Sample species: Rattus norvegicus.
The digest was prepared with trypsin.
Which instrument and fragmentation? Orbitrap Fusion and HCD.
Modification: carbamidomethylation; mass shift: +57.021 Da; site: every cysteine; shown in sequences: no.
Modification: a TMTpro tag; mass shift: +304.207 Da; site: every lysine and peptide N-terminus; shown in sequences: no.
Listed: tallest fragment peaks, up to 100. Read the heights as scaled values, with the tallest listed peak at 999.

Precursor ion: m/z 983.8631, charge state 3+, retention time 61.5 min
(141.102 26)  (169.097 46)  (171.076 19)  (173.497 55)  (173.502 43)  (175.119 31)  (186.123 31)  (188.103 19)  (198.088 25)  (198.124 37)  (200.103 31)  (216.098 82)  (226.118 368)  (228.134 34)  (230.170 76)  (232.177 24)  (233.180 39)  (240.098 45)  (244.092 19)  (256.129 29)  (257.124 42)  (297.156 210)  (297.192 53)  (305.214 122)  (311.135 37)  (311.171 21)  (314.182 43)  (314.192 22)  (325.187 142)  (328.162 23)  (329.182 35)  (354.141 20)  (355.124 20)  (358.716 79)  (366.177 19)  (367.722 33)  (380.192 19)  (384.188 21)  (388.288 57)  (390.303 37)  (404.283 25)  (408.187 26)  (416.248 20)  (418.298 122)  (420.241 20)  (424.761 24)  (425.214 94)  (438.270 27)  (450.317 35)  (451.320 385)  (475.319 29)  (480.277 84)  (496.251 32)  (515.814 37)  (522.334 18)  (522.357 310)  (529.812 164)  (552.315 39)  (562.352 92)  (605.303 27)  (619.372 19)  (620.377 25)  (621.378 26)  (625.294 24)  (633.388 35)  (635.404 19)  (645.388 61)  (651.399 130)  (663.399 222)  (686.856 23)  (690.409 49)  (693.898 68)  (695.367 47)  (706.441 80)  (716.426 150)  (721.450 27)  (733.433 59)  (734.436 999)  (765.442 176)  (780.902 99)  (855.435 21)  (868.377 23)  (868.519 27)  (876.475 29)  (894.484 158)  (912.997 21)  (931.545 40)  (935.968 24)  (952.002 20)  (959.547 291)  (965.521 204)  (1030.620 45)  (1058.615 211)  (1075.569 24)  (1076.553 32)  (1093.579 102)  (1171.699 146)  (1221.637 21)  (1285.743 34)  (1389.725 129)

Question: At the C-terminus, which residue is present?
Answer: K (lysine).

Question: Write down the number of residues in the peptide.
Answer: Residues: 23.

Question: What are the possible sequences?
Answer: {"LGSTAPQVLNTSSPAQQAENEAK": "99%"}

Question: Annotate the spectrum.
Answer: 141.102 = AP-CO internal, 169.097 = AP internal, 188.103 = NT-CO internal, 198.088 = NT-H2O internal, 198.124 = PQ-CO internal, 200.103 = AQ internal, 216.098 = NT internal, 226.118 = PQ internal, 228.134 = QV internal, 244.092 = EN internal, 256.129 = SPA internal, 257.124 = QQ internal, 297.156 = APQ internal, 305.214 = tag ion, 311.171 = LNT-H2O internal, 325.187 = PQV internal, 328.162 = AQQ internal, 329.182 = LNT internal, 384.188 = SPAQ internal, 390.303 = a1, 418.298 = b1, 425.214 = PAQQ internal, 438.270 = PQVL internal, 451.320 = y1, 475.319 = b2, 496.251 = PAQQA internal, 522.357 = y2, 552.315 = PQVLN internal, 562.352 = b3, 625.294 = PAQQAE internal, 633.388 = y3-H2O, 635.404 = a4, 645.388 = b4-H2O, 651.399 = y3, 663.399 = b4, 686.856 = y10-NH3^2, 695.367 = y10^2, 706.441 = a5, 716.426 = b5-H2O, 734.436 = b5, 765.442 = y4, 876.475 = y5-H2O, 894.484 = y5, 959.547 = b7, 965.521 = y6, 1030.620 = a8, 1058.615 = b8, 1075.569 = y7-H2O, 1076.553 = y7-NH3, 1093.579 = y7, 1171.699 = b9, 1221.637 = y8, 1285.743 = b10, 1389.725 = y10

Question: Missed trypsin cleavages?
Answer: It has none.

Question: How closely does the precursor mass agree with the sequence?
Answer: The calculated m/z comes out at 983.8640, for an error of -0.9 ppm.